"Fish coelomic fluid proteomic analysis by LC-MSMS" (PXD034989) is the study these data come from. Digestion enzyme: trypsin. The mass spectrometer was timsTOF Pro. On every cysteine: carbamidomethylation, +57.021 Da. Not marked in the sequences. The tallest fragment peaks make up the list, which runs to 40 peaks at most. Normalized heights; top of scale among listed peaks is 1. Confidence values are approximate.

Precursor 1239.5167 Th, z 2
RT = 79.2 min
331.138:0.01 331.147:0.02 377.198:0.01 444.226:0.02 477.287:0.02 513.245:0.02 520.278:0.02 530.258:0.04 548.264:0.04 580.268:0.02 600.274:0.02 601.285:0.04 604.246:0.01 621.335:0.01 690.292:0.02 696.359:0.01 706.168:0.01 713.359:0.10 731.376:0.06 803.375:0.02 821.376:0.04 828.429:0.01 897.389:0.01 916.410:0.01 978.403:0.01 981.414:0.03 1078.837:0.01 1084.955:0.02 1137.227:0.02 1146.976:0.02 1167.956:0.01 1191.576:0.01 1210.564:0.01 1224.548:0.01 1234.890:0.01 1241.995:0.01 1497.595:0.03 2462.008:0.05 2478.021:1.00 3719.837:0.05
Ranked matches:
* EGTFLCLCPDEMQEFDSNSAK, 60%
Neutral mass: 2477.019 Da
Peak annotations:
331.138:0.01 [?] 331.147:0.02 [?] 377.198:0.01 [?] 444.226:0.02 [?] 477.287:0.02 [?] 513.245:0.02 [?] 520.278:0.02 [?] 530.258:0.04 [b_5-H2O] 548.264:0.04 [b_5] 580.268:0.02 [?] 600.274:0.02 [?] 601.285:0.04 [?] 604.246:0.01 [y_6-NH3] 621.335:0.01 [?] 690.292:0.02 [?] 696.359:0.01 [?] 706.168:0.01 [?] 713.359:0.10 [?] 731.376:0.06 [?] 803.375:0.02 [?] 821.376:0.04 [b_7] 828.429:0.01 [?] 897.389:0.01 [y_8] 916.410:0.01 [?] 978.403:0.01 [?] 981.414:0.03 [?] 1078.837:0.01 [?] 1084.955:0.02 [?] 1137.227:0.02 [?] 1146.976:0.02 [?] 1167.956:0.01 [?] 1191.576:0.01 [?] 1210.564:0.01 [?] 1224.548:0.01 [?] 1234.890:0.01 [?] 1241.995:0.01 [?] 1497.595:0.03 [y_13] 2462.008:0.05 [?] 2478.021:1.00 [?] 3719.837:0.05 [?]